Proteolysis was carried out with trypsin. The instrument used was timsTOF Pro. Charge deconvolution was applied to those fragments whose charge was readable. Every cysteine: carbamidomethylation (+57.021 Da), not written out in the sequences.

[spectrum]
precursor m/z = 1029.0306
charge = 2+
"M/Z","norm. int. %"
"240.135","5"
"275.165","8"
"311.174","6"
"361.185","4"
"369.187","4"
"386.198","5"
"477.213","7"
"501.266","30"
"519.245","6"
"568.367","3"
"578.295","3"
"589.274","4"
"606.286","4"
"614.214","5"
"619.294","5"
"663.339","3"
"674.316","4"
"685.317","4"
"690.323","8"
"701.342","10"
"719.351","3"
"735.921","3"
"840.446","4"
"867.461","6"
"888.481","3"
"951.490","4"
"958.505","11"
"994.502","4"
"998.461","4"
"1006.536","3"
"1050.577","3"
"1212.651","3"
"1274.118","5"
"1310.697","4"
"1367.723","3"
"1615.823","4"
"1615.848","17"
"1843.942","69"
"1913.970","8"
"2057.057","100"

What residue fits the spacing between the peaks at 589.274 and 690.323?
The gap equals 101.049 and corresponds to threonine (T), which has a residue mass of 101.048.

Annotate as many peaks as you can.
* 240.135 = int AAP
* 311.174 = b4
* 386.198 = y3-H2O
* 477.213 = int PMFT
* 501.266 = y4
* 589.274 = b6
* 690.323 = b7
* 701.342 = y6
* 951.490 = y8
* 1050.577 = y9
* 1310.697 = y11
* 1367.723 = y12
* 1615.848 = y14
* 1843.942 = y16
* 2057.057 = parent

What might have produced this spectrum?
#1 AAAPMFTGFLVLHAEPEQK (99%)

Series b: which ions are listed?
b4, b6 and b7.

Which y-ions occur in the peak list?
y4, y6, y8, y9, y11, y12, y14 and y16.

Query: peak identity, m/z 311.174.
The peak at m/z 311.174 is the ion b4, which here means the first 4 residues (AAAP), charge 1+.

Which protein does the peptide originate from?
Maestro heat-like repeat-containing protein family member 1 (Mroh1, E0CZ22), residues 1584 to 1602.